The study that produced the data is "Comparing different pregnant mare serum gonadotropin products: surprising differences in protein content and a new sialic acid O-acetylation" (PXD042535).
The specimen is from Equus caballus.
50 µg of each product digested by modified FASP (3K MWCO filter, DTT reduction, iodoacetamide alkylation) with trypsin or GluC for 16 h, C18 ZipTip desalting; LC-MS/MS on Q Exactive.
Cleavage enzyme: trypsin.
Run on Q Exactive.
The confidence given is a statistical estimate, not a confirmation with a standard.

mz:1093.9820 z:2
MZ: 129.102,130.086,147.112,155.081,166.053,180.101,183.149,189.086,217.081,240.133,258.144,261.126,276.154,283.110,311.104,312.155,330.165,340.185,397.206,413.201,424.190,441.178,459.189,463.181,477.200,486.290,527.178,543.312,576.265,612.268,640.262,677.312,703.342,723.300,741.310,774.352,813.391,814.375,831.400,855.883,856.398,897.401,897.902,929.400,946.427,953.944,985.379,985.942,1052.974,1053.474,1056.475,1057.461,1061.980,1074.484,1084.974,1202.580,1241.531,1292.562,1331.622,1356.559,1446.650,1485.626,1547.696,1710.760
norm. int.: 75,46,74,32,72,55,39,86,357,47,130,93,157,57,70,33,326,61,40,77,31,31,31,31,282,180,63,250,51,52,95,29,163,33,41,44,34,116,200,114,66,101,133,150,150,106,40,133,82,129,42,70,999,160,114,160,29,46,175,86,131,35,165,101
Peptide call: SEIM[Oxidation]YTDEKQDQC[Carbamidomethyl]GPLEK
ID confidence: 0.99
Also possible: n/a
Modifications: oxidation on M4 and carbamidomethylation on C13
Theoretical neutral mass: 2185.9508 Da
Precursor error: -0.6 ppm
Order taken from the database: S1-E2, P15-L16
Peak labels:
- 147.112: y1
- 276.154: y2
- 486.290: y4
- 543.312: y5
- 703.342: y6
- 831.400: y7
- 946.427: y8
- 1074.484: y9
- 1202.580: y10
- 1331.622: y11
- 1446.650: y12
- 1547.696: y13
- 774.352: y13^2
- 1710.760: y14
- 855.883: y14^2
- 929.400: y15^2
- 985.942: y16^2
- 217.081: b2
- 330.165: b3
- 477.200: b4
- 640.262: b5
- 741.310: b6
- 985.379: b8
- 1241.531: b10
- 1356.559: b11
- 129.102: y1-18
- 130.086: y1-17
- 258.144: y2-18
- 813.391: y7-18
- 814.375: y7-17
- 1056.475: y9-18
- 1057.461: y9-17
- 897.401: y15-64^2
- 953.944: y16-64^2
- 312.155: b3-18
- 413.201: b4-64
- 459.189: b4-18
- 576.265: b5-64
- 677.312: b6-64
- 723.300: b6-18
- 612.268: b10-18^2
- 1292.562: b11-64
- 189.086: a2
- 1061.980: prec-64^2
- 1084.974: prec-18^2
- 155.081: int. GP
- 261.126: int. IM[Oxidation]
- 283.110: int. M[Oxidation]Y-28
- 311.104: int. M[Oxidation]Y
- 340.185: int. PLE
- 397.206: int. GPLE
- 424.190: int. IM[Oxidation]Y
- 527.178: int. M[Oxidation]YTD
- 897.902: y15-64^2 13C